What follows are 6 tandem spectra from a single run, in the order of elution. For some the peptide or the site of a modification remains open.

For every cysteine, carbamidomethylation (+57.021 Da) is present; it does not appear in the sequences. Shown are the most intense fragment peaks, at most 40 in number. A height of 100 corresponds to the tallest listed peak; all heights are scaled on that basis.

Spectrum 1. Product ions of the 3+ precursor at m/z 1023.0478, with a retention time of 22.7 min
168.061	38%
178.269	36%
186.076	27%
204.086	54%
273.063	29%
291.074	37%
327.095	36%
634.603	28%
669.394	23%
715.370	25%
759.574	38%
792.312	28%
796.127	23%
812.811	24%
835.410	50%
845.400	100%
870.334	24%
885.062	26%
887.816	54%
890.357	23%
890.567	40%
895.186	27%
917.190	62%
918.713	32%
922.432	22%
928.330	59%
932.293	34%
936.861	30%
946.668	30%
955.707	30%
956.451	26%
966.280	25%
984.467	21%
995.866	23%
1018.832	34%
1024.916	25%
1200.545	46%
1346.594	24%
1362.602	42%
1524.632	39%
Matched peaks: no ion series assigned
Candidate sequences: unknown

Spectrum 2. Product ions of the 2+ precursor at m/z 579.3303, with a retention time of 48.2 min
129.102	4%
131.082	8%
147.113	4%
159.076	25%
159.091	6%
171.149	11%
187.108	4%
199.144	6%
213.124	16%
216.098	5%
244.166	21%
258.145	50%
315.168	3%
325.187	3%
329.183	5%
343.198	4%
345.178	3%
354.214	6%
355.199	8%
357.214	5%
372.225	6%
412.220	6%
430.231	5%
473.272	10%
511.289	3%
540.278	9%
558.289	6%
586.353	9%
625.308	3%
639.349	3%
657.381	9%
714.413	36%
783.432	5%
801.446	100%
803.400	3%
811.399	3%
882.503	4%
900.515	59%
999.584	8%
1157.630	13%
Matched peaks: no ion series assigned
Candidate sequences: none found

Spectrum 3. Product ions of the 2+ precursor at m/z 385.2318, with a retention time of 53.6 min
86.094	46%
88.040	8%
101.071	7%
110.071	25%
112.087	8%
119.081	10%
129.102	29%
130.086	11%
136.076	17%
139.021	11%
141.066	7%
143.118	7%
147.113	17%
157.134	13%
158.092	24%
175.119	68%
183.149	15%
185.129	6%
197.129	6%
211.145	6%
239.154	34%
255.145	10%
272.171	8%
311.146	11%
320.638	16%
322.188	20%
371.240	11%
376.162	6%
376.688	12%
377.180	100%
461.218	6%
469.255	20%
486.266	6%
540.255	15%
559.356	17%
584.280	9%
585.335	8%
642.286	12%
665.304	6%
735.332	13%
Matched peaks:
mz,ion
175.119,y1 +R
272.171,y2 +P
371.240,y3 +V
486.266,y4 +D
585.335,y5 +V
185.129,b2 +AL
158.092,y1-17
255.145,y2-17
157.134,a2
86.094,immonium L/I
88.040,immonium D
112.087,immonium R-17
Candidate sequences:
1) ALVDVPR: 0.90

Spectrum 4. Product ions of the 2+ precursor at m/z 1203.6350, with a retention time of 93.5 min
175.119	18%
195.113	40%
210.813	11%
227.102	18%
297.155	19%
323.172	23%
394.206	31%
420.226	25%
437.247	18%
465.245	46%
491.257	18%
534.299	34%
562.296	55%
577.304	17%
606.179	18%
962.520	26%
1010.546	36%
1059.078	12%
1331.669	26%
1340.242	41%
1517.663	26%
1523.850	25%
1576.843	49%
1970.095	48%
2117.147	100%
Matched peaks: no ion series assigned
Candidate sequences: none found

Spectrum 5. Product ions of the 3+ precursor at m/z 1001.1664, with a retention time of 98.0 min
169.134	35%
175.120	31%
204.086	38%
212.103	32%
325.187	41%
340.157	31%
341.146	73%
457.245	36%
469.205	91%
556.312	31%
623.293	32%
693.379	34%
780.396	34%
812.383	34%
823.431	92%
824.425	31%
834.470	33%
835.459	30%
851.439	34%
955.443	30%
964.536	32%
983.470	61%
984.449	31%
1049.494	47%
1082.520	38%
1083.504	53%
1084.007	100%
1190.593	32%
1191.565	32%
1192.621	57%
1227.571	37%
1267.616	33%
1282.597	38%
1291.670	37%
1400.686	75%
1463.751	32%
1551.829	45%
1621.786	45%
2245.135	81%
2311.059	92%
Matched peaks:
mz,ion
457.245,y3 +FYK
556.312,y4 +V
693.379,y5 +H
780.396,y6 +S
851.439,y7 +A
964.536,y8 +L
1192.621,y10 +EV
212.103,b2 +NP
340.157,b3 +Q
Candidate sequences:
1) NPQDLTSPPHYQFGQVEVLASHVFYK: 0.90

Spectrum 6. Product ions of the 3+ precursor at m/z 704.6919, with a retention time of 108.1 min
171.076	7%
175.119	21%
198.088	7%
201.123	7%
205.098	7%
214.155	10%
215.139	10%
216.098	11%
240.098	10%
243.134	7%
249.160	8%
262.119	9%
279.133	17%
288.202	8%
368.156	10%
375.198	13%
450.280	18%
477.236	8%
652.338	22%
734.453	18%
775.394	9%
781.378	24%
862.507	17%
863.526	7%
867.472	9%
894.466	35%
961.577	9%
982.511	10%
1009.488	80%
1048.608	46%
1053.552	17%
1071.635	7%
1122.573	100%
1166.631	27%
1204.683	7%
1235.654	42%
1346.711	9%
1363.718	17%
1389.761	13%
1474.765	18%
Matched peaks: no ion series assigned
Candidate sequences: no confident match

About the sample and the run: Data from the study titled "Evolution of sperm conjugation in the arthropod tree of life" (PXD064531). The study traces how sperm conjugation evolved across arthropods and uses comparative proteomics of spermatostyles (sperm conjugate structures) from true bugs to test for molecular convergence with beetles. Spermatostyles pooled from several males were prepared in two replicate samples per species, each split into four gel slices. Protease used: trypsin. Data were collected on Orbitrap Fusion Lumos.